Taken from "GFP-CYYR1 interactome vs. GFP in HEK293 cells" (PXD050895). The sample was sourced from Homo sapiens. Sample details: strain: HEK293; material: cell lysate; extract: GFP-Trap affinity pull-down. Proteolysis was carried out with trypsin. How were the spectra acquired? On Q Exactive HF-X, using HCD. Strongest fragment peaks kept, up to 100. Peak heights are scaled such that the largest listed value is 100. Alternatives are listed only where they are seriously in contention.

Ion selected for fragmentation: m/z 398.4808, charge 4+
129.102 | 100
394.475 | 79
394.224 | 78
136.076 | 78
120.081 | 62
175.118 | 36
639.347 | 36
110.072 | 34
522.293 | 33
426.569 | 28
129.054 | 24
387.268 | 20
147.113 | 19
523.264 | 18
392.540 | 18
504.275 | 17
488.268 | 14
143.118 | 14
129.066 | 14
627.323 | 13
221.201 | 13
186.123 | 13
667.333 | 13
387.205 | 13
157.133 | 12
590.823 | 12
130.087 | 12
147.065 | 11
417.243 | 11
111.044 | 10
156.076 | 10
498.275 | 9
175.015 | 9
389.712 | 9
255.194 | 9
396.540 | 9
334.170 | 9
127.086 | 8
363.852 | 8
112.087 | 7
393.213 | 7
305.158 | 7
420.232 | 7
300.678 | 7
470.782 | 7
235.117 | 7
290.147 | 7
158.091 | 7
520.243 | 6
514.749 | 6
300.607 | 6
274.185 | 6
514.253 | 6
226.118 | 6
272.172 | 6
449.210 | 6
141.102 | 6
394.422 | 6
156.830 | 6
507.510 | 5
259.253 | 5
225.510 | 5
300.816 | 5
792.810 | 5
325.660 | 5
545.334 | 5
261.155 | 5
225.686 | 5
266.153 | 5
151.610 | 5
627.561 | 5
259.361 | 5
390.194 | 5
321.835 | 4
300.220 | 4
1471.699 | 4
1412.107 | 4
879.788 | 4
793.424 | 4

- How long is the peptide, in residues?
  Number of residues: 14.

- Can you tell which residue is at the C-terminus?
  Arginine, written R.

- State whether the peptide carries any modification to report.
  No, none.

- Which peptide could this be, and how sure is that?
  KGKPHCSRNPVLVR [0.99]

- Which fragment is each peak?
  175.118 [y1 +R]; 274.185 [y2 +V]; 387.268 [y3 +L]; 470.782 [y8^2+]; 522.293 [y9^2+ +C]; 590.823 [y10^2+ +H]; 394.224 [y10^3+]; 639.347 [y11^2+ +P]; 426.569 [y11^3+]; 488.268 [y13^3+ +GK]; 186.123 [b2 +KG]; 158.091 [y1-NH3]; 266.153 [b5-NH3^2+]; 420.232 [int. GKPH]; 110.072 [immonium H]; 112.087 [immonium R-NH3]

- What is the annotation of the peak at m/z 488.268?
  The signal at m/z 488.268 is annotated y13^3+: the last 13 residues (GKPHCSRNPVLVR), charge 3+.